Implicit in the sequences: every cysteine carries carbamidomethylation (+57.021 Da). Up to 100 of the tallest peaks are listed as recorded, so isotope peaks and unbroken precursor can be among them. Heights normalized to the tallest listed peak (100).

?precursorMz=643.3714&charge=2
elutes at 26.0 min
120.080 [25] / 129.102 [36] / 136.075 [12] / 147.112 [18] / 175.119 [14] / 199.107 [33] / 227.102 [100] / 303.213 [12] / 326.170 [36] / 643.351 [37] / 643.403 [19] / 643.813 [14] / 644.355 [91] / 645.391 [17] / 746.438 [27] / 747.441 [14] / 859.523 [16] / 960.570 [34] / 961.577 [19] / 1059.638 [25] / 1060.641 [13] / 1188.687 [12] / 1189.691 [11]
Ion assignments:
- y1+ +K, 147.112
- y6+, 645.391
- y7+ +T, 746.438
- y8+ +L, 859.523
- y9+ +T, 960.570
- y10+ +V, 1059.638
- y11+ +E, 1188.687
- b2+ +PE, 227.102
- b3+ +V, 326.170
- y1-H2O+, 129.102
- a2+, 199.107
- y7+ 13C, 747.441
- y9+ 13C, 961.577
- y10+ 13C, 1060.641
- y11+ 13C, 1189.691
Call: PEVTLTTLNGLK - high
PTMs: none | Formula: C57H100N14O19 | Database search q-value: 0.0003

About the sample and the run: The sample: material: biological traces on historical clothing; extract: SDS-PAGE single band, trypsin digest. Proteolysis: trypsin. Source instrument: Orbitrap Astral.